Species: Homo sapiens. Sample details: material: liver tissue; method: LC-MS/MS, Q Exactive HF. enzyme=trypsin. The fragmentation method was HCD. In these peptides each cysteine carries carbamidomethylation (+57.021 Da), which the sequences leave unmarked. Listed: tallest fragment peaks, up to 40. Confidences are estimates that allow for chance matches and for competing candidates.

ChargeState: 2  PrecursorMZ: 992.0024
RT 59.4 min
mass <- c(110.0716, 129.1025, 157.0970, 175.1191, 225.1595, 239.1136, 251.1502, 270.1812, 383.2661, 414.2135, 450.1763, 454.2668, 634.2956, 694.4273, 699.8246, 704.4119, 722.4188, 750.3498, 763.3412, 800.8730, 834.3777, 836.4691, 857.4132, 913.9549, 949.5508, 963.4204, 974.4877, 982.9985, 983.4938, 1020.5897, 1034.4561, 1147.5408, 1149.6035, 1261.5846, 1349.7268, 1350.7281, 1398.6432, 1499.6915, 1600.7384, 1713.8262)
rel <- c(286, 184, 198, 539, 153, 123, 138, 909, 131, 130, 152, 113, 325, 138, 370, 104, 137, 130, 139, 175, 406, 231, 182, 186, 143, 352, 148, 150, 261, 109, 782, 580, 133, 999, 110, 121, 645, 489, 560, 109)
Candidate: GVLLTTHNLAEAEALCDR, confident
Molecular formula: C83H139N25O29S | Calculated monoisotopic mass: 1981.9891 Da | Share of listed intensity explained: 91% | Cleavages seen: 14 of 17 | Protein match: ATP-binding cassette sub-family A member 6 (ABCA6, Q8N139) | Location: 1465-1482 | Organism: Homo sapiens | Neutral mass: 1981.990 Da | Order taken from the database: G1-V2, A14-L15, C16-D17
Fragment ions: y1 at 175.1191, y3 at 450.1763, y5 at 634.2956, y6 at 763.3412, y7 at 834.3777, y8 at 963.4204, y9 at 1034.4561, y10 at 1147.5408, y11 at 1261.5846, y12 at 1398.6432, y12^2+ at 699.8246, y13 at 1499.6915, y13^2+ at 750.3498, y14 at 1600.7384, y14^2+ at 800.8730, y15 at 1713.8262, y15^2+ at 857.4132, y16^2+ at 913.9549, b2 at 157.0970, b3 at 270.1812, b4 at 383.2661, b7 at 722.4188, b8 at 836.4691, b9 at 949.5508, b10 at 1020.5897, b7-18 at 704.4119, a2 at 129.1025, a7 at 694.4273, prec-18^2+ at 982.9985, prec-17^2+ at 983.4938, TH internal at 239.1136, Imm-H at 110.0716